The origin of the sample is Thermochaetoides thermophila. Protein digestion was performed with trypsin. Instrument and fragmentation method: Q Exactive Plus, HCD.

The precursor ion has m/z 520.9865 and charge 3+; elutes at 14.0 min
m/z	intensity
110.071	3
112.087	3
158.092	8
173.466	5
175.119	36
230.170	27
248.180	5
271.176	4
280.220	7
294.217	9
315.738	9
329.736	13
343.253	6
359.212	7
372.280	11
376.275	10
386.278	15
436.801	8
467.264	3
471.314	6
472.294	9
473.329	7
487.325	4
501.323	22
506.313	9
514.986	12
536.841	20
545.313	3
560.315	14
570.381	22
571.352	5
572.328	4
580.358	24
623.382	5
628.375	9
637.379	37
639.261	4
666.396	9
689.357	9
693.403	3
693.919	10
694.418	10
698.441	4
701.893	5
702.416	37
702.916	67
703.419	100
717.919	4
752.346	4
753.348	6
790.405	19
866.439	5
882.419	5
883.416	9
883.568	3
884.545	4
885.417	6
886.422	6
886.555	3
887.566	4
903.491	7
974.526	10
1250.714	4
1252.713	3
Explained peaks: y1 +R at 175.12; y5 at 560.32; y6 +E at 689.36; y7 +T at 790.41; y8 +L at 903.49; y9 +A at 974.53; b1++ +(+229.16)-K(+229.16) at 294.22; b2++ +A at 329.74; b3++ +L at 386.28; b4++ +T at 436.80; b5++ +E at 501.32; b6++ +A at 536.84; b7++ +S at 580.36; b8++ +N at 637.38; b9++ +L at 693.92; y1-NH3 at 158.09; y2-NH3 at 271.18; b7-H2O++ at 571.35; b8-H2O++ at 628.38; p-H2O+++ at 514.99; immonium R-NH3 at 112.09; whole tag at 230.17; b9++ isotope at 694.42
Ranking:
* (+229.16)-K(+229.16)ALTEASNLR, probability 99%
PTMs: a TMT 6/10/11-plex tag on the N-terminus and a TMT 6/10/11-plex tag on K1; Molecular formula: C62[13C]8H123N17[15N]2O20; Share of listed intensity explained: 43%; Bond coverage: 9 of 9; From protein: Nuclear segregation protein (Bfr1)-like protein (CTHT_0030150, G0S3P7); Position in protein: 153-162